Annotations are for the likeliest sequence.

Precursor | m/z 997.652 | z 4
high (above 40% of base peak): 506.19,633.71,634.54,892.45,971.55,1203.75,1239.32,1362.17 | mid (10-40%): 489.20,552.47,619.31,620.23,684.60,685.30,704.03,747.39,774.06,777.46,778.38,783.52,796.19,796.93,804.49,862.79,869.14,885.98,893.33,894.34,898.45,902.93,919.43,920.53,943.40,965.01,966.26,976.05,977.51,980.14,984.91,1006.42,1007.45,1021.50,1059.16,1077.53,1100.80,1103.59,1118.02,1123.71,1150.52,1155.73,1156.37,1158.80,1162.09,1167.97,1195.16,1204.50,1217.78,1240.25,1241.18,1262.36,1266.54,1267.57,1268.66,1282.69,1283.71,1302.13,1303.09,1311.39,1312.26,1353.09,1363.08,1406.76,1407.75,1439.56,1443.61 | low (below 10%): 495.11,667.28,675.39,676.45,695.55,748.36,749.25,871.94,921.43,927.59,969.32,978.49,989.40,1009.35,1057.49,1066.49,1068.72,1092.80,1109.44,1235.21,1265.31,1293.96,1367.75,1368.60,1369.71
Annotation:
506.19,y4
619.31,y5 +I
747.39,y6 +Q
804.49,y7 +G
919.43,y8 +N[Deamidated]
1006.42,y9 +S
1077.53,y10 +A
885.98,y16 2+
1123.71,y20 2+
1203.75,y21 2+ +C[Carbamidomethyl]
1239.32,y22 2+ +A
1282.69,y23 2+ +S
892.45,b5
1103.59,b7 +PN
1266.54,b8 +Y
1109.44,b17 2+
1217.78,b19 2+ +DT
489.20,b2 or y4-NH3
989.40,b6 or y9-NH3
1311.39,b21 2+ or y24 2+
748.36,y6 iso1
893.33,b5 iso1
920.53,y8 iso1
1007.45,y9 iso1
1267.57,b8 iso1
What it could be:
- [TMT6plex]-VC[Carbamidomethyl]EC[Carbamidomethyl]NPNYTGSAC[Carbamidomethyl]DC[Carbamidomethyl]SLDTSTC[Carbamidomethyl]EASN[Deamidated]GQIC[Carbamidomethyl]NGR	highly likely
Matched intensity: 33%
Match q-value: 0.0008
Source protein: Integrin beta-1 (ITGB1, P05556)
Residues: 578-610
Species: Homo sapiens
Neutral mass: 3986.579 Da
Stretches of unproven order: V1-N5, P6-N7, T9-G10, D14-L17, D18-T19, S20-E23, C30-R33

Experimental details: Species of origin: Homo sapiens. Protease: trypsin. Spectra were acquired by CID fragmentation; the instrument was Orbitrap Fusion. Fragment m/z values are accurate only to about 0.5.